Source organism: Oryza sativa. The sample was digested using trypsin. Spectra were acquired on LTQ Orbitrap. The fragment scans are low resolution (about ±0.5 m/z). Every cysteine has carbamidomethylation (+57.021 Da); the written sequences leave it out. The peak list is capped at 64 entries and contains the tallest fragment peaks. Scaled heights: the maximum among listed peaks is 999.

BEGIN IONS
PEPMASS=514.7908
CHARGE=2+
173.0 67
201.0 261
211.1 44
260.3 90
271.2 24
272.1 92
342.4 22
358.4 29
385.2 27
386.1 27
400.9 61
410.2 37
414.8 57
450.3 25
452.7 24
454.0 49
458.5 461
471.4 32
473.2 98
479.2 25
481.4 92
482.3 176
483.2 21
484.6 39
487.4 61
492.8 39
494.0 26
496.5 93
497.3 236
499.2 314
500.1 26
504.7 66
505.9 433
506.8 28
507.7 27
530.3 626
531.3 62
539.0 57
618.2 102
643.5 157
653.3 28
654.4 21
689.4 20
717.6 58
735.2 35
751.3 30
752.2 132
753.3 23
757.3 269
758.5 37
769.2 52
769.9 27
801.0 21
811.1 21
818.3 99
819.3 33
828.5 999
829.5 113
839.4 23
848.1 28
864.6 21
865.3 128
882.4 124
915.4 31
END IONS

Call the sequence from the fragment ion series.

Precursor record: m/z 514.7908 | charge 2+ | neutral mass 1027.567 Da.

y ladder from the C-terminus, baseline water + proton = 19.018:
y2 260.3: +241.3 = perhaps K/Q + L/I (order unknown)
y4 473.2: +212.9 = perhaps G + R, or N + V (order unknown)
y5 530.3: +57.1 = G
y6 643.5: +113.2 = L/I
y7 757.3: +113.8 = N
y8 828.5: +71.2 = A
Final y -> MH+: 200.1 = perhaps A + E, or L/I + S, or T + V (order unknown)

For the b series, read from the N-terminus and start from a proton (1.007):
b2 201.0: +200.0 = perhaps A + E, or L/I + S, or T + V (order unknown)
b3 272.1: +71.1 = A
b4 386.1: +114.0 = N
b5 499.2: +113.1 = L/I
b? 882.4: +383.2 = an open gap
Step from the final b ion to the whole peptide (MH+ - H2O): 128.2 = K/Q

Given the precursor mass, the b ion at 882.4 and the y ion at 260.3 break bonds that are 113.1 apart: L/I

That gives {200.0}ANLG{212.9}L(K/Q); these steps do not settle the rest. Mass does not tell L from I, so L stands for either.

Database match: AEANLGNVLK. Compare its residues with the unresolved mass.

200.0 Da is AE, whose residues add up to 200.080.
212.9 Da is NV, whose residues add up to 213.111.
Total: 1027.566 Da calculated, 1027.567 Da from the precursor.

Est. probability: 99%
Matched peaks: 828.5 [y8], 530.3 [y5], 505.9 [parent-H2O++], 499.2 [b5], 757.3 [y7], 201.0 [b2], 482.3 [b5-NH3], 643.5 [y6], 752.2 [b8-NH3], 865.3 [b9-NH3], 882.4 [b9], 829.5 [y8 isotope], 473.2 [y4], 272.1 [b3], 260.3 [y2], 173.0 [a2], 531.3 [y5 isotope], 758.5 [y7 isotope], 751.3 [b8-H2O], 653.3 [b7-NH3], 386.1 [b4], 500.1 [b5 isotope], 753.3 [b8-NH3 isotope], 483.2 [b5-NH3 isotope]